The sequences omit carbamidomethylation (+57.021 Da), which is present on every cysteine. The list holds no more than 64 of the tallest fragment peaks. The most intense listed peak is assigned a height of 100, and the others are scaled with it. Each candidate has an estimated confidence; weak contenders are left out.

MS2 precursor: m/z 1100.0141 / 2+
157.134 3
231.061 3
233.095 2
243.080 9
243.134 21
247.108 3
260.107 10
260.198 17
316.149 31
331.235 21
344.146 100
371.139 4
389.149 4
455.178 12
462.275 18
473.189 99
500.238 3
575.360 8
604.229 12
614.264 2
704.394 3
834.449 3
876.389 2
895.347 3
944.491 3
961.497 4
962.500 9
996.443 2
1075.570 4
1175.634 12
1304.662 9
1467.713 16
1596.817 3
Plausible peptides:
1. [Formyl]-SDLEMQYETLQEELMALK - probable
Modifications: formylation on the N-terminus
Chemical formula: C94H151N21O35S2
Cleavages seen: 12 of 17
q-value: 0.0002
Protein match: Keratin, type I cytoskeletal 9 (KRT9, P35527)
Organism: Homo sapiens
Neutral mass: 2198.014 Da
Order taken from the database: S1-D2, Q6-Y7, T9-L10, Q11-E12, L17-K18
Assigned peaks: 231.061 is b2, 243.134 is int. LE, 260.107 is int. MQ, 260.198 is y2, 316.149 is a3, 331.235 is y3, 344.146 is b3, 371.139 is int. EMQ-18, 389.149 is int. EMQ, 455.178 is b4-18, 462.275 is y4, 473.189 is b4, 500.238 is int. LQEE, 575.360 is y5, 604.229 is b5, 704.394 is y6, 895.347 is b7, 961.497 is y8, 1175.634 is y10, 1304.662 is y11

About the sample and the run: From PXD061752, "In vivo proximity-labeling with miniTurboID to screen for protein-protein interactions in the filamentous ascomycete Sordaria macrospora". The sample under study is from Sordaria macrospora. Sample details: material: mycelium, biotin affinity-enriched proteins; medium: Biomalt maize medium. The proteins underwent trypsin digestion. Instrument | Q Exactive HF. Fragments with a clear isotope pattern were recalculated as singly charged ions.